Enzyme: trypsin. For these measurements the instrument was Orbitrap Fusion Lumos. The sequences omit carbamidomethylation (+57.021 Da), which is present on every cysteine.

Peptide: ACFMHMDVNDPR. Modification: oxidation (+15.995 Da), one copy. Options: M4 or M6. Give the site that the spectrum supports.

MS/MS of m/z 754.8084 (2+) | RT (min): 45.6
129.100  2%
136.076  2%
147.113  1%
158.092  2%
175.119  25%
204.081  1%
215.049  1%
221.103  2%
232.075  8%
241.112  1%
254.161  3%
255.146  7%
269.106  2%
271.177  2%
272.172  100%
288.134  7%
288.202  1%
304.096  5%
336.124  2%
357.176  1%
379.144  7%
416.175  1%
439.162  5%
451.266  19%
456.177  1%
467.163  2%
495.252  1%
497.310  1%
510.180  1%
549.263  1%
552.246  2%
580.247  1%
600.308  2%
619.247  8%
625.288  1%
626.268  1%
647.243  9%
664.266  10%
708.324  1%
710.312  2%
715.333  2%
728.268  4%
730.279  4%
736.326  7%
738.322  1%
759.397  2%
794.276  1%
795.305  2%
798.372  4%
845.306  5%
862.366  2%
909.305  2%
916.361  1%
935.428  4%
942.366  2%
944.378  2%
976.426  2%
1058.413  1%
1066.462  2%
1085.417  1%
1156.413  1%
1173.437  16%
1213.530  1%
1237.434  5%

The peptide is ACFMHM[+15.9949]DVNDPR, with the modification on M6. The assignment to M6 agrees with b4 at 510.180, b5 at 647.243 and y7 at 862.366, while the assignment to M4 does not.

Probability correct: 99%
Peak annotations:
y1-NH3	158.092
y1	175.119
a2	204.081
b2	232.075
MH-CO internal	241.112
y2-H2O	254.161
y2-NH3	255.146
MH internal	269.106
y2	272.172
b3	379.144
FMH internal	416.175
b4	510.180
y5	600.308
a5	619.247
b5	647.243
y6	715.333
b6-CH4SO	730.279
b6	794.276
y7-CH4SO	798.372
b7-CH4SO	845.306
y7	862.366
b7	909.305
y8-CH4SO	935.428
b8-CH4SO	944.378
b9-CH4SO	1058.413
b10-CH4SO	1173.437
b10	1237.434